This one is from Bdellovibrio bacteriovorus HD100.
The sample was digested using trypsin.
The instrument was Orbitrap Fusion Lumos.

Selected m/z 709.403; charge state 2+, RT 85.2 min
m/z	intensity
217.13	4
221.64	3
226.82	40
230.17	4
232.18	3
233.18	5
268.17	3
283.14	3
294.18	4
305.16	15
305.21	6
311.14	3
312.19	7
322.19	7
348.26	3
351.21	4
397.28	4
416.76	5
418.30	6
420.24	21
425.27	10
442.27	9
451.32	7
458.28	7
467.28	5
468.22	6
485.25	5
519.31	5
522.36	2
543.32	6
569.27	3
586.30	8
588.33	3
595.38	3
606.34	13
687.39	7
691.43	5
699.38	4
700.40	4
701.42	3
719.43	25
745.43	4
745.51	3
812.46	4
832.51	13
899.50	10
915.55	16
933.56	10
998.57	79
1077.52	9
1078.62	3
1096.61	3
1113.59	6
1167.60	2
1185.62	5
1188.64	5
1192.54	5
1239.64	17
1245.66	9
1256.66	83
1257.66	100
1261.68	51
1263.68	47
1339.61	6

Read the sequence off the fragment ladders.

Precursor: m/z 709.403; charge: 2+; neutral mass: 1416.791 Da.

y ions: C-terminus first, starting mass water plus a proton (19.018):
y2 322.19: +303.17 = a gap that could be F + R
y3 485.25: +163.06 = Y
y4 586.30: +101.05 = T
y5 699.38: +113.08 = L/I
y6 812.46: +113.08 = L/I
y7 899.50: +87.04 = S
y8 998.57: +99.07 = V
Mass difference, last y ion to MH+: 419.23 = D with the terminal +304.21

b ions in order from the N-terminus, measured from a proton (1.007):
b1 420.24: +419.23 = D with the terminal +304.21
b2 519.31: +99.07 = V
b3 606.34: +87.03 = S
b4 719.43: +113.09 = L/I
b5 832.51: +113.08 = L/I
b6 933.56: +101.05 = T
b7 1096.61: +163.05 = Y
Interval from the last b ion to the full peptide (MH+ less H2O): 303.18 = a gap that could be F + R

That gives [TMTpro]-DVSLLTY<gap 303.17>; these steps do not settle the rest. L is written for L/I.

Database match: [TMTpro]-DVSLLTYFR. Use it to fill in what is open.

303.17 = FR (calculated 303.170)
Total: 1416.794 Da calculated, 1416.791 Da from the precursor.

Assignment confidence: 0.99
Peak identities: {"y2-NH3": 305.16, "intact tag": 305.21, "y2": 322.19, "b1": 420.24, "y3-NH3": 468.22, "y3": 485.25, "b2": 519.31, "y4-NH3": 569.27, "y4": 586.30, "b3-H2O": 588.33, "b3": 606.34, "a4": 691.43, "y5": 699.38, "parent-H2O²⁺": 700.40, "b4-H2O": 701.42, "b4": 719.43, "y6": 812.46, "b5": 832.51, "y7": 899.50, "b6-H2O": 915.55, "b6": 933.56, "y8": 998.57, "b7-H2O": 1078.62, "b7": 1096.61}